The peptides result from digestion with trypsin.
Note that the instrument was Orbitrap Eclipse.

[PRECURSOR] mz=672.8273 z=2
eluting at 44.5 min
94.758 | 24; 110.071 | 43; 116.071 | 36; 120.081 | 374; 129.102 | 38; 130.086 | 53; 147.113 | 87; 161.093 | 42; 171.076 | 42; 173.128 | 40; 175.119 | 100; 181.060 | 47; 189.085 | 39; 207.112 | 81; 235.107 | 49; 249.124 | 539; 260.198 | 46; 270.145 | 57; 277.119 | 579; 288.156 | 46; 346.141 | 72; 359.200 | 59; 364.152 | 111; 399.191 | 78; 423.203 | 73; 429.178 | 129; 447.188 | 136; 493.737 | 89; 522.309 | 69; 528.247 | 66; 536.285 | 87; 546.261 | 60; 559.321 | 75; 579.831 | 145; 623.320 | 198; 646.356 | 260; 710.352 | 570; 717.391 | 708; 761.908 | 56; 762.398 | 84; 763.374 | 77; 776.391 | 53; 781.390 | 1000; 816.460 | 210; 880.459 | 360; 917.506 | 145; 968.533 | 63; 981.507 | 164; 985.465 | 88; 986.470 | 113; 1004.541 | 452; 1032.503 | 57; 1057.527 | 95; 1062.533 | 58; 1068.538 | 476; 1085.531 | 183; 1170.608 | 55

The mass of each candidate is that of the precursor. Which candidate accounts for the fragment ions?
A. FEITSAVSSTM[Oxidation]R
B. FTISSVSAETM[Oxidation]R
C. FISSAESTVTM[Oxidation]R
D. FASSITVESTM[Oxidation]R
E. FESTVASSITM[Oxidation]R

Candidate E, FESTVASSITM[Oxidation]R.

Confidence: 0.99
Peak labels:
- F immonium, 120.08
- y1, 175.12
- a2, 249.12
- internal STV-18, 270.15
- b2, 277.12
- internal STV, 288.16
- b3-18, 346.14
- b3, 364.15
- y3, 423.20
- b4-18, 447.19
- y4, 536.29
- b5-18, 546.26
- y5-64, 559.32
- y5, 623.32
- y6-64, 646.36
- y6, 710.35
- y7-64, 717.39
- y7-18, 763.37
- y7, 781.39
- y8-64, 816.46
- y8, 880.46
- y9-64, 917.51
- y9, 981.51
- y10-64, 1004.54
- y10, 1068.54